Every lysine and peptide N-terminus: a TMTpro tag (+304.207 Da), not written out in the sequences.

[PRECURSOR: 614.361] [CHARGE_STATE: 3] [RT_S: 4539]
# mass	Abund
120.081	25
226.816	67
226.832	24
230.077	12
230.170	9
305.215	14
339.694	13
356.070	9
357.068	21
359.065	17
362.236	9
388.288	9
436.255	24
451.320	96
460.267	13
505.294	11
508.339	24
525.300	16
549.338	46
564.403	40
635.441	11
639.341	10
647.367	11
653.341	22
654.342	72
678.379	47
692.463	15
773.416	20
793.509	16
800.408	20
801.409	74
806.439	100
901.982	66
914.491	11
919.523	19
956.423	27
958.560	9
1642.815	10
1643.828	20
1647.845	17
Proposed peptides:
* MIEQIETGAIK (prob. 99%)
Calculated monoisotopic mass: 1840.0625 Da | Backbone bonds with an ion: 10 of 10 | Neutral mass: 1840.061 Da
Ions assigned: 806.439 [b4] | 451.320 [y1] | 678.379 [b3] | 549.338 [b2] | 564.403 [y2] | 436.255 [b1] | 919.523 [b5] | 793.509 [y5] | 692.463 [y4] | 305.215 [whole tag] | 635.441 [y3]

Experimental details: Sample organism: Bdellovibrio bacteriovorus HD100. Sample conditions: strain: HD100 and K-12 MG1655; material: cell pellet; genotype: wild type; medium: Ca/HEPES buffer. The digestion used trypsin. The spectra were recorded on Orbitrap Fusion Lumos.